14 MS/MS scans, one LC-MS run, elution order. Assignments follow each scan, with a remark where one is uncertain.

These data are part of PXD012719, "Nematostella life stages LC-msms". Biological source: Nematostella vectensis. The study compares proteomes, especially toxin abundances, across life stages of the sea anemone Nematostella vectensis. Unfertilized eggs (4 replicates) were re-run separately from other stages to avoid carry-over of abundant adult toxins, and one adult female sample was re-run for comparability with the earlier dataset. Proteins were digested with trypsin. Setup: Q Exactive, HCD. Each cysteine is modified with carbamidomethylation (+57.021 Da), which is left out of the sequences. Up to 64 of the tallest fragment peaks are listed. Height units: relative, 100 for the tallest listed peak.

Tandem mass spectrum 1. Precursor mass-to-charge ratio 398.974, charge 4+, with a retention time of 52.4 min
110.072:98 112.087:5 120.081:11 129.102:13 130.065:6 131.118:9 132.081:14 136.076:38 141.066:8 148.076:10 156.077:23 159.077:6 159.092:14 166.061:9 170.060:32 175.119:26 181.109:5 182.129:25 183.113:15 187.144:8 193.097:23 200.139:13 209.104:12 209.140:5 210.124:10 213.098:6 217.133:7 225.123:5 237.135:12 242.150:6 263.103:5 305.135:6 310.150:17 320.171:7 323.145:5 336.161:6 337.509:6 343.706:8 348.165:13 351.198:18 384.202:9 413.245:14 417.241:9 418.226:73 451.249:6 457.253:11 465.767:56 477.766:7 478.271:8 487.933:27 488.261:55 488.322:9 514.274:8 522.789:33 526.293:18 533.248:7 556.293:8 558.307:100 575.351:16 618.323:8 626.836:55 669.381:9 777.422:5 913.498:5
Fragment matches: -
Best match: not identified

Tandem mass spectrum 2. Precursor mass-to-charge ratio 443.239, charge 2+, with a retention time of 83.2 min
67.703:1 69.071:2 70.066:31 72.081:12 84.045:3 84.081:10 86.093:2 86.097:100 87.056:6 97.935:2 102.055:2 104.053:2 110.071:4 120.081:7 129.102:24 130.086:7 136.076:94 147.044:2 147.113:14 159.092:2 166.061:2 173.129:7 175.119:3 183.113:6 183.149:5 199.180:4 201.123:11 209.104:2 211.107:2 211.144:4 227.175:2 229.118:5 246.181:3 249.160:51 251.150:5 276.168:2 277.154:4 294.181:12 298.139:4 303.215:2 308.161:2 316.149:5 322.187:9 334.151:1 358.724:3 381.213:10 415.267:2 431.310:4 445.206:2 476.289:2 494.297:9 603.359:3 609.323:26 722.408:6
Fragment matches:
84.081: Imm-K-17
86.097: Imm-L/I
120.081: Imm-F
129.102: y1-18
130.086: y1-17
136.076: Imm-Y
147.113: y1
173.129: internal-LS-28
183.113: internal-LS-18
201.123: internal-LS
229.118: internal-DL
276.168: y2-18
277.154: y2-17
294.181: y2
298.139: internal-DLS-18
316.149: internal-DLS
476.289: y4-18
494.297: y4
722.408: y6
Best match: YDLSLFK
Confidence: 0.75
Lower-ranked matches: none close

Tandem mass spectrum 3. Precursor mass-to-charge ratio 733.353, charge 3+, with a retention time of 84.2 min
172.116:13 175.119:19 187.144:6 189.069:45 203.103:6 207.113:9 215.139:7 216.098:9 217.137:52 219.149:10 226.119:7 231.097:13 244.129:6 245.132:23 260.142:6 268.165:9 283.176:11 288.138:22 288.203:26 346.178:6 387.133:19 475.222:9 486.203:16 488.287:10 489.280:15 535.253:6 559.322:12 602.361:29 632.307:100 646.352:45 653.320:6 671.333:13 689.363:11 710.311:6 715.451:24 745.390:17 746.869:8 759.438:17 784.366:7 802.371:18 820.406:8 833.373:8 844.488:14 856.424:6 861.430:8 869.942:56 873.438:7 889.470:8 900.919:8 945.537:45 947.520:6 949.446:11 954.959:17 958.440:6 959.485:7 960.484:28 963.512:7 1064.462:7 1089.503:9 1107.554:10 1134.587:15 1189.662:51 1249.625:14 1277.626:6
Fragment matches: -
Best match: not identified

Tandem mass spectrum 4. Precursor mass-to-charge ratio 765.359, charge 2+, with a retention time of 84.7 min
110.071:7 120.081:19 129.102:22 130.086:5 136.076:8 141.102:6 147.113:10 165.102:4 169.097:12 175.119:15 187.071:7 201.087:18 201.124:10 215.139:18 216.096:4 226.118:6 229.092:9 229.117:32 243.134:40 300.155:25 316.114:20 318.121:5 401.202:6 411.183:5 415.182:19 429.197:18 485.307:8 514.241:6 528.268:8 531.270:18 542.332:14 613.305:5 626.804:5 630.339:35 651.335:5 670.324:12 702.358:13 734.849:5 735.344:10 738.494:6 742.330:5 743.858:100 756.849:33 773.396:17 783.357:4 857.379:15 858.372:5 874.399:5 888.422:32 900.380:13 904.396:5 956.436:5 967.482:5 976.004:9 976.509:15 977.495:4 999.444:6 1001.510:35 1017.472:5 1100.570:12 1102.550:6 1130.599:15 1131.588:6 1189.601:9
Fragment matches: -
Best match: none found
Seems to contain ions of: IDAEVLDACGPQLK (2+), giving y1 147.113, b2 229.117, b3 300.155, b4 429.197, y4 485.307, b5 528.268, y5 542.332, y6 702.358, y7 773.396, y8 888.422, y9 1001.510, y10 1100.570

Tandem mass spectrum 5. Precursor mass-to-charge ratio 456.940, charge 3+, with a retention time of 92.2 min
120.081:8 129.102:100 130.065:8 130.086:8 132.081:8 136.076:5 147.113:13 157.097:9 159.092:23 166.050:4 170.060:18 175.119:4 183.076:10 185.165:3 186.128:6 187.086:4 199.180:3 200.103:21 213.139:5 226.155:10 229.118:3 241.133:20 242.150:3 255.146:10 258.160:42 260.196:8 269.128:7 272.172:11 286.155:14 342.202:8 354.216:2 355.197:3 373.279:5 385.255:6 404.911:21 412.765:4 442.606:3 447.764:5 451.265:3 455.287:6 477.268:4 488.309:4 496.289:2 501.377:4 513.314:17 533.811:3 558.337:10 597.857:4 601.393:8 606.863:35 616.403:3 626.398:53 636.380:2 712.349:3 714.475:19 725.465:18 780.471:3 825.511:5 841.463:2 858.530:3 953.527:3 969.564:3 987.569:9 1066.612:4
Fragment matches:
175.119: y1
255.146: y2-17
258.160: y4^2
272.172: y2
342.202: internal-IDI
451.265: precursor-17^3
496.289: b5-17
513.314: b5
597.857: b11^2
606.863: y11^2
626.398: b6
Best match: RGVLSIDIRSPR
Confidence: 0.45
Lower-ranked matches: none close

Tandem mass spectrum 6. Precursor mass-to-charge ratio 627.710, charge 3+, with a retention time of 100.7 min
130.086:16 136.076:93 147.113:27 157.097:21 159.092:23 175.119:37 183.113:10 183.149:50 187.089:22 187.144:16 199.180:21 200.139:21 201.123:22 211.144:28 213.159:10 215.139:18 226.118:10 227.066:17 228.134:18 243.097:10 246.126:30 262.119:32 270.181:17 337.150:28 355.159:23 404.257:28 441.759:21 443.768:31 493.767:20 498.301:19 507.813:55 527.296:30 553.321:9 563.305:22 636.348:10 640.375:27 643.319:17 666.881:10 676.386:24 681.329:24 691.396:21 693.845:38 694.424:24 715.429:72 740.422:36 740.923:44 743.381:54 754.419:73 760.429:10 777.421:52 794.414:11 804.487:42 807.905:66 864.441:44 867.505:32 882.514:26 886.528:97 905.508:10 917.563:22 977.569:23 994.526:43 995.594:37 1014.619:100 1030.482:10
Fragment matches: -
Best match: no reliable match

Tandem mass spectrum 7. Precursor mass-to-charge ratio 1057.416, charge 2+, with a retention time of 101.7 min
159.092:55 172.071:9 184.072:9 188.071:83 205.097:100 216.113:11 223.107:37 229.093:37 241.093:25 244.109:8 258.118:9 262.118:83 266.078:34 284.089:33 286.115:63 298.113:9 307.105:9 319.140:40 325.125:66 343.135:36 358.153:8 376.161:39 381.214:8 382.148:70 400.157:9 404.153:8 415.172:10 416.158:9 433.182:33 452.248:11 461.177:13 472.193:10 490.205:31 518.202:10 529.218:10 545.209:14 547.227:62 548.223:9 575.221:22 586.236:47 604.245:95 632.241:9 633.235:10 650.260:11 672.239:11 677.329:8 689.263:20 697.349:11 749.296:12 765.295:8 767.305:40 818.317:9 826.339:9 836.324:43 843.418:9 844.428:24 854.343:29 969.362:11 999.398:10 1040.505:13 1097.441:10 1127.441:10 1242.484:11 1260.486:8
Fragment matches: -
Best match: no confident match

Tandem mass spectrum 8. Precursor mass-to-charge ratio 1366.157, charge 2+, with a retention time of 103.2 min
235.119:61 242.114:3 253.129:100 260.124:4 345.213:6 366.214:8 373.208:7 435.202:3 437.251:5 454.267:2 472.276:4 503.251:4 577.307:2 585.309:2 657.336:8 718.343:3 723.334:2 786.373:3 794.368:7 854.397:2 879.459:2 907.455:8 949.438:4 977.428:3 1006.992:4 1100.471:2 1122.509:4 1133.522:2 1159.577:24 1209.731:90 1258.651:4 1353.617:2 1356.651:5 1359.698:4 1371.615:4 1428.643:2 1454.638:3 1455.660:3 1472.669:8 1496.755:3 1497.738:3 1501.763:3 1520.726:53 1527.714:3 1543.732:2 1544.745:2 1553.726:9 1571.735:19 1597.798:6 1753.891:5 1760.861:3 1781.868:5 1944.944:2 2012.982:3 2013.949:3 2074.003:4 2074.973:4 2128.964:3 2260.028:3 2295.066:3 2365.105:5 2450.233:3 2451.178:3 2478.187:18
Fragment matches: -
Best match: no peptide assigned

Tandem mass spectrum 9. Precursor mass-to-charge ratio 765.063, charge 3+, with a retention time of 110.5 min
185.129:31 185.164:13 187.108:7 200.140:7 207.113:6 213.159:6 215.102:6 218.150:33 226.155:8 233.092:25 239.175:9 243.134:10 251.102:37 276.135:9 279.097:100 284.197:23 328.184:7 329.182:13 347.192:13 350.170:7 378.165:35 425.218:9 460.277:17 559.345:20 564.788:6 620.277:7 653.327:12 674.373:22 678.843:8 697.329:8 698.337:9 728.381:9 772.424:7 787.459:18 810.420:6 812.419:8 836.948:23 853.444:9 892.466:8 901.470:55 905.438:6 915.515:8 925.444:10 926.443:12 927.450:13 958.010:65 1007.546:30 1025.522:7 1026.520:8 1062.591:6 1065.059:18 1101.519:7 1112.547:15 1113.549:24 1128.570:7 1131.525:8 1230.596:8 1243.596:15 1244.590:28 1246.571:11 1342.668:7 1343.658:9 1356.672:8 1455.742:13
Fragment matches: -
Best match: unassigned

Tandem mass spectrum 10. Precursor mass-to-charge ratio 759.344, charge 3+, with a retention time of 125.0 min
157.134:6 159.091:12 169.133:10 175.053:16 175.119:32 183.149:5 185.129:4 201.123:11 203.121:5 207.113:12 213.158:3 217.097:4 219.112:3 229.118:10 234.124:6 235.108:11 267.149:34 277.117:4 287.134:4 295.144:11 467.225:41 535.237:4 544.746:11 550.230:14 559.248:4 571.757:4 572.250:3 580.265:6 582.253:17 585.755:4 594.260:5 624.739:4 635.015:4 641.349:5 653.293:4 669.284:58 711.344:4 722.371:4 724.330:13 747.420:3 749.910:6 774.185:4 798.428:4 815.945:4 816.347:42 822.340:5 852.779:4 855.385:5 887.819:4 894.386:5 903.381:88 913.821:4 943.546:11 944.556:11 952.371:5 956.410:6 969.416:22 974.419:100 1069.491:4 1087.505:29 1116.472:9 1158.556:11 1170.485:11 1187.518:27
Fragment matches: -
Best match: no peptide assigned

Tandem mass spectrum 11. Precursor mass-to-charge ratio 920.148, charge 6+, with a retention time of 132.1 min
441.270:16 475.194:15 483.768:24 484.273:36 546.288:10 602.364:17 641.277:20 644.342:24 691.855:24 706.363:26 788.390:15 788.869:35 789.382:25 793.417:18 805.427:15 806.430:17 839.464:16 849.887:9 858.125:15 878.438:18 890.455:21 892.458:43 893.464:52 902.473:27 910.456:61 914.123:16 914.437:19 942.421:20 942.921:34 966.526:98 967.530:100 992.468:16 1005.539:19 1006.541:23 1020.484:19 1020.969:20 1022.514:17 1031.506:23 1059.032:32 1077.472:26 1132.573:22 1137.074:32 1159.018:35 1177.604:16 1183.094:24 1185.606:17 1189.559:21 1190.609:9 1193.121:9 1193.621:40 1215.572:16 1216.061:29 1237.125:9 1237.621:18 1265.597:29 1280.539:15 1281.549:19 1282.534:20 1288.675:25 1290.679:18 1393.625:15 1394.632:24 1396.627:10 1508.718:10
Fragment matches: -
Best match: unassigned

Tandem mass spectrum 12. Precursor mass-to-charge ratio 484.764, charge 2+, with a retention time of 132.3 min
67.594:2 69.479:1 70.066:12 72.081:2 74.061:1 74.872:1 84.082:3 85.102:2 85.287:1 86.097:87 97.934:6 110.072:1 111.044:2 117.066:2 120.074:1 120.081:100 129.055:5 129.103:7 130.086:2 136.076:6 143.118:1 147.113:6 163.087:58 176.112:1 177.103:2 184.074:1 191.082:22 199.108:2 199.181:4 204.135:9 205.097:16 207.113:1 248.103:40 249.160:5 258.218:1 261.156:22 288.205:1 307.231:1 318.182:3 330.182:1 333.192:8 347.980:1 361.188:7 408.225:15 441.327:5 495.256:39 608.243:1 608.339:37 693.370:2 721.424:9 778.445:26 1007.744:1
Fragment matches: -
Best match: none found

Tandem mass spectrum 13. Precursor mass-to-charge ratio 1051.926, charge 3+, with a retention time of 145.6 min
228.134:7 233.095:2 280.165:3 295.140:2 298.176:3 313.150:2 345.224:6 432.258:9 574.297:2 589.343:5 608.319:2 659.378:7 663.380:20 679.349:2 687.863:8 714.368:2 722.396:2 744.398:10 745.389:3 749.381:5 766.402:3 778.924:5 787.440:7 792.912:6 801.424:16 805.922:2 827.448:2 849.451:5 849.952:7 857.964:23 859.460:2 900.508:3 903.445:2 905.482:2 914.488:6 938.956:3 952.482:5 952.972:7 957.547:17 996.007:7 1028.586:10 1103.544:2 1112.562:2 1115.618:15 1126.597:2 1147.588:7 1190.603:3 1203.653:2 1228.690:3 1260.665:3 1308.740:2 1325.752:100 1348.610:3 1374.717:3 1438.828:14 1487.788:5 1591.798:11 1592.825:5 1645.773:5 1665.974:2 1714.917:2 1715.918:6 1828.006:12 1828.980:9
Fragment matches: -
Best match: unknown

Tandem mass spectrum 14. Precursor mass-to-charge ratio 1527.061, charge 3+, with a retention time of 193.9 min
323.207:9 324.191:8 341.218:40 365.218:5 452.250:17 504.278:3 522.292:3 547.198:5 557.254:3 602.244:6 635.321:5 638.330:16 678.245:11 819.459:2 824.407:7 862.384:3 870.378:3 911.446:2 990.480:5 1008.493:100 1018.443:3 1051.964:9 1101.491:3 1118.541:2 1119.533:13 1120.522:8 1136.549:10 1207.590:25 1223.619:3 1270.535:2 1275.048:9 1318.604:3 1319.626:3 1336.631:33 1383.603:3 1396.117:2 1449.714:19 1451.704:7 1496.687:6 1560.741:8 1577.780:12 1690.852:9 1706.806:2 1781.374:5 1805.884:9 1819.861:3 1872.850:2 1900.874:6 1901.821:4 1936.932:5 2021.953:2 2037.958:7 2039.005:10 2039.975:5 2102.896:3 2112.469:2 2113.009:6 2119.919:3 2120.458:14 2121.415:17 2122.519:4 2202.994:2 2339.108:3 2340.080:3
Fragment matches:
323.207: b3-18
324.191: b3-17
341.218: b3
365.218: y3
452.250: y4
522.292: b5-17
547.198: internal-PTMCG
557.254: internal-PSWW
638.330: y5
678.245: internal-PTMCGM
824.407: y6
870.378: b8-17
911.446: y7
990.480: y8-18
1008.493: y8
1018.443: b9
1118.541: y9-18
1119.533: y9-17
1136.549: y9
1207.590: y10
1336.631: y11
1449.714: y12
1560.741: y13-17
1577.780: y13
1690.852: y14
1706.806: b15-17
1781.374: y31^2
1805.884: y15
1819.861: b16-17
1936.932: y16
2037.958: y17
2339.108: y20
Best match: QLVPTMCGMPLNMHLISSMVSDVTMDLQIEAQPSWWSFAK
Confidence: 0.90
Lower-ranked matches: none close
Mods: only the fixed ones; Elemental formula: C202H316N50O59S6; Monoisotopic mass: 4578.1588 Da; Explained intensity: 71%; Protein match: Vitellogenin (NEMVEDRAFT_v1g205229, A7S177); Location: 909-948